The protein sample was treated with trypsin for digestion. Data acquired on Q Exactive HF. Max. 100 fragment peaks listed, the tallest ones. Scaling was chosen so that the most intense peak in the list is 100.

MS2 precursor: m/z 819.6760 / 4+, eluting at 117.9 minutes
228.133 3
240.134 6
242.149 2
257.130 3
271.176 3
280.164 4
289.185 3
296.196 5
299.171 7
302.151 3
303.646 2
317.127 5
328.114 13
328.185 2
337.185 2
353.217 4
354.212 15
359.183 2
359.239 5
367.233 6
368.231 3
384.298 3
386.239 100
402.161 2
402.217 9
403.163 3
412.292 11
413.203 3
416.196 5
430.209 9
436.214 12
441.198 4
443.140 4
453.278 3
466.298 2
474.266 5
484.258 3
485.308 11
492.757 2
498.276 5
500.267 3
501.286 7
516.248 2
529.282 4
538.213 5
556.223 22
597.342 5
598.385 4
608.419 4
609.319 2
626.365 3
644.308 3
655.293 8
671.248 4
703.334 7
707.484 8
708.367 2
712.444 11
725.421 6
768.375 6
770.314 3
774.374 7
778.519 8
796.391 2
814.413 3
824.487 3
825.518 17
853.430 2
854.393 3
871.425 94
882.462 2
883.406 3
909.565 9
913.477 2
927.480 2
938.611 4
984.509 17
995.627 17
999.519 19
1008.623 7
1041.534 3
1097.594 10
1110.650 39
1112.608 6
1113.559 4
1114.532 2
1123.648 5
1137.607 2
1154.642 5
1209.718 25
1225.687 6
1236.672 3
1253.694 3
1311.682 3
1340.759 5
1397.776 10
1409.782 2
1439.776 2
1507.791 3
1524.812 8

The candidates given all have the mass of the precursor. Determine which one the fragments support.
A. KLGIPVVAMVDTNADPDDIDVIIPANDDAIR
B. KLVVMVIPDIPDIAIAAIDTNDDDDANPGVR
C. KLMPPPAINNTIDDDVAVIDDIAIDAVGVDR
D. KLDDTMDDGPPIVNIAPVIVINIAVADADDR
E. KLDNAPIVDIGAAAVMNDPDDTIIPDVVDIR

Candidate A. Matched b and y ions per candidate: 19 for A, 0 for B, 0 for C, 0 for D and 0 for E.

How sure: 99%
Fragment annotation: [(871.43, "y8"), (556.22, "internal-PDDID"), (984.51, "y9"), (328.11, "internal-DPD"), (436.21, "y8++"), (412.29, "b4"), (1097.59, "y10"), (909.57, "b9"), (655.29, "internal-PDDIDV"), (778.52, "b8"), (707.48, "b7"), (1524.81, "b15"), (774.37, "y7"), (1008.62, "b10"), (703.33, "y6"), (367.23, "internal-GIPV"), (359.24, "y3"), (498.28, "internal-PVVAM"), (474.27, "y4"), (296.20, "b6-NH3++"), (1123.65, "b11"), (597.34, "internal-PVVAMV"), (443.14, "internal-DPDD"), (608.42, "b6"), (441.20, "internal-PDDI"), (1311.68, "y12"), (271.18, "y2-NH3"), (854.39, "y8-NH3"), (384.30, "a4"), (1507.79, "b15-NH3"), (302.15, "internal-VAM"), (328.19, "internal-IDV"), (1409.78, "b14"), (402.16, "internal-DTNA"), (492.76, "y9++")]